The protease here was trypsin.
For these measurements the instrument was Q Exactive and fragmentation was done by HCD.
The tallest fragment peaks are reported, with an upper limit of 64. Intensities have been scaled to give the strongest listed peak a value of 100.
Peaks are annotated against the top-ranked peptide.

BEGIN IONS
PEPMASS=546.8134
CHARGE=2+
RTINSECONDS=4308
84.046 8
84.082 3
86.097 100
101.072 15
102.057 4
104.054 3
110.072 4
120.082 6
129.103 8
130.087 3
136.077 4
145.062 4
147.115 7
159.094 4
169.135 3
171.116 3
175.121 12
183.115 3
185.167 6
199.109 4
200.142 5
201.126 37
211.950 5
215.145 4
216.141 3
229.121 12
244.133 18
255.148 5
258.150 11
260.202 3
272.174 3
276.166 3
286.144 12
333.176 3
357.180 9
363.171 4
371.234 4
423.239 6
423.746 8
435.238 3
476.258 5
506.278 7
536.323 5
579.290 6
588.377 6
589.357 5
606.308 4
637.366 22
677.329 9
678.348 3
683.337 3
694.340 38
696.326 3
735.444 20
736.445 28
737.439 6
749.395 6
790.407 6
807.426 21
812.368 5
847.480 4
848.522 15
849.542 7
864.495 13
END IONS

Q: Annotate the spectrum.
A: 175.121 y1 | 276.166 y2 | 423.239 y3 | 536.323 y4 | 637.366 y5 | 736.445 y6 | 864.495 y7 | 229.121 b2 | 357.180 b3 | 847.480 y7-NH3 | 423.746 y7-H2O(2+) | 201.126 a2 | 84.046 imm(Q-NH3) | 86.097 imm(L/I) | 101.072 imm(Q) | 120.082 imm(F)

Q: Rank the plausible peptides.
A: DIQVTLFTR, 0.99